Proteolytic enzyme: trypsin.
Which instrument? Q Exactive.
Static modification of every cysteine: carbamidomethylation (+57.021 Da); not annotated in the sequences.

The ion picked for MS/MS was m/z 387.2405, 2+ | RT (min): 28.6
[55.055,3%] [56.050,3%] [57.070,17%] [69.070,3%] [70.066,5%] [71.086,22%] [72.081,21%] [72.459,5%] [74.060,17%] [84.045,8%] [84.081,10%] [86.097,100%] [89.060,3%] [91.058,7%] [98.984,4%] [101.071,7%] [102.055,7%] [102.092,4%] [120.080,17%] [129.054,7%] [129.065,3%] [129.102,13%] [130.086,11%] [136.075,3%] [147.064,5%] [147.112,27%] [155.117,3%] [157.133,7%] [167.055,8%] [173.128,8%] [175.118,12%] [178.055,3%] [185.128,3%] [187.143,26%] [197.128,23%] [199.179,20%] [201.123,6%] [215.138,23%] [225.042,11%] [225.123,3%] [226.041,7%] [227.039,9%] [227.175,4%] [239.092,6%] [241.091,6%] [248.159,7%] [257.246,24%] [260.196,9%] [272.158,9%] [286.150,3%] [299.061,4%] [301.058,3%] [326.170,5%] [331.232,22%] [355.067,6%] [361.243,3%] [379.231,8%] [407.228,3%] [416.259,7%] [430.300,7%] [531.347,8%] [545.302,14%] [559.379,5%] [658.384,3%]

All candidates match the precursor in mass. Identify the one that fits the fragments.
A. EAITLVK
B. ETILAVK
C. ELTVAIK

Best fit: C
Count of matched b and y ions: 1 for A, 2 for B and 5 for C.

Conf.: 99%
Assigned peaks:
86.097 imm(L/I)
147.112 y_1
215.138 a_2
331.232 y_3
72.081 imm(V)
74.060 imm(T)
129.102 y_1-H2O
130.086 y_1-NH3
84.081 imm(K-NH3)
272.158 internal TVA
260.196 y_2
84.045 imm(E-H2O)
531.347 y_5
430.300 y_4
102.055 a_1
326.170 b_3-H2O
225.123 b_2-H2O